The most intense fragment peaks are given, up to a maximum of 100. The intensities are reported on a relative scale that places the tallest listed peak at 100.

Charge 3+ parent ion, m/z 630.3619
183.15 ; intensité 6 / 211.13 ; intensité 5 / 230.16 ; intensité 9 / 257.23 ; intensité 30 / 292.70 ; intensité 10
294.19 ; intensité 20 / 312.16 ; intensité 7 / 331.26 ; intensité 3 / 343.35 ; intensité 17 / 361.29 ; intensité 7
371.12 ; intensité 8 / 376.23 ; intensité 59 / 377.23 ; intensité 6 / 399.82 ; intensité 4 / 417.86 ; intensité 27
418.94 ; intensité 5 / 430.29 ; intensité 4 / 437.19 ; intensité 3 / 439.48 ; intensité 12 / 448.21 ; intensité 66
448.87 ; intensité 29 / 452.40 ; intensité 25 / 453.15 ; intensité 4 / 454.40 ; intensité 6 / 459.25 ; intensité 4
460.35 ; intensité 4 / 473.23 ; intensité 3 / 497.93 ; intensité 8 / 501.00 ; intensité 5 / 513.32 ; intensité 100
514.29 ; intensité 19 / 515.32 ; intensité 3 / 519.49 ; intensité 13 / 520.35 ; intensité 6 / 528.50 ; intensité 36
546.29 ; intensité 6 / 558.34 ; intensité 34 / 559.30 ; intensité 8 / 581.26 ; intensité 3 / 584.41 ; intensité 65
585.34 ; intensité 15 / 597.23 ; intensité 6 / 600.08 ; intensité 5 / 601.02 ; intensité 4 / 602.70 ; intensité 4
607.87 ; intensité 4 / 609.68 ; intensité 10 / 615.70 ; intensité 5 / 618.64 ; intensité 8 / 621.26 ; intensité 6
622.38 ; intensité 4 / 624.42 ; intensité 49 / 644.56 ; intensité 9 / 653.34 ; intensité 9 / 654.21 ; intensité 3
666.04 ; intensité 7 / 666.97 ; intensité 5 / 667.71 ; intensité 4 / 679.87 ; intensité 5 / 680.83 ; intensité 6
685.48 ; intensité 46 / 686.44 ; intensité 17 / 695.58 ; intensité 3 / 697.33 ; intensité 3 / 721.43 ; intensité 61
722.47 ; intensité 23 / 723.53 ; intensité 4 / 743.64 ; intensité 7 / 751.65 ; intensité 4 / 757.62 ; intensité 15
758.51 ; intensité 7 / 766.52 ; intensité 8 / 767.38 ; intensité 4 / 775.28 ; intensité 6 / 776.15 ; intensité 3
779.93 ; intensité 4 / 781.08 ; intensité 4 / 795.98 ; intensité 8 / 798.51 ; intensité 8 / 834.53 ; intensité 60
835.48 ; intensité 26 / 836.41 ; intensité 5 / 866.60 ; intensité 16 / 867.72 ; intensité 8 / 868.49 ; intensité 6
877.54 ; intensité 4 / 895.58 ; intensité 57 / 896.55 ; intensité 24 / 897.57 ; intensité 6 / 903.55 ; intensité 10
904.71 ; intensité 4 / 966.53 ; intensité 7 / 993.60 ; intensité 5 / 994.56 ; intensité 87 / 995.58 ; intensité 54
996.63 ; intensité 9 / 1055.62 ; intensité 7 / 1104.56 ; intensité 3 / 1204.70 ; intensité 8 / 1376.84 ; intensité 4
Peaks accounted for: 230.16 [b3²⁺], 257.23 [y2²⁺], 292.70 [y3²⁺], 331.26 [b1], 343.35 [y4²⁺], 376.23 [y1], 377.23 [y1+i], 399.82 [y5²⁺], 417.86 [b6²⁺], 439.48 [y6-H2O²⁺], 448.21 [y6²⁺], 459.25 [b3], 497.93 [b7²⁺], 513.32 [y2], 514.29 [y2+i], 519.49 [y7-H2O²⁺], 528.50 [y7²⁺], 546.29 [b8²⁺], 558.34 [b4], 559.30 [b4+i], 584.41 [y3], 585.34 [y3+i], 624.42 [parent-H2O³⁺], 644.56 [b10-H2O²⁺], 653.34 [b10²⁺], 685.48 [y4], 686.44 [y4+i], 721.43 [b5], 722.47 [b5+i], 751.65 [y11²⁺], 757.62 [b12²⁺], 779.93 [y12²⁺], 798.51 [y5], 834.53 [b6], 835.48 [b6+i], 877.54 [y6-H2O], 895.58 [y6], 896.55 [y6+i], 994.56 [b7], 995.58 [b7+i], 1055.62 [y7], 1204.70 [b9], 1376.84 [b11]
Possible identities:
1) [TMT6plex]-TGAVYLC[Carbamidomethyl]PLTAHK[TMT6plex]: very high
Modifications: a TMT 6/10/11-plex tag on the N-terminus, carbamidomethylation on C7 and a TMT 6/10/11-plex tag on K13
Chemical formula: C80[13C]8H143N19[15N]2O22S
Monoisotopic mass: 1888.0646 Da
Precursor mass error: -0.4 ppm
Matched intensity: 75%
Bonds covered: 12 of 12
Protein: Integrin alpha-3 (ITGA3, P26006)
Measured neutral mass: 1888.064 Da
Stretches of unproven order: none

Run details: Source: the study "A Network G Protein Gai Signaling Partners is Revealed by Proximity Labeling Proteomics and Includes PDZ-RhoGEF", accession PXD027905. Sample source (organism): Homo sapiens. The study used BioID2 proximity labeling in intact cells to find proteins that selectively interact with the GTP-bound (active) form of Gαi1. Biotinylated proteins from cells expressing BioID2-tagged Gαi1 constructs, including a constitutively active mutant, were compared by TMT 10-plex quantitative proteomics. All conditions are multiplexed in one pooled, fractionated sample. Proteolysis: trypsin. Note that the data were acquired on Orbitrap Fusion with CID fragmentation. Fragment m/z values are accurate only to about 0.5.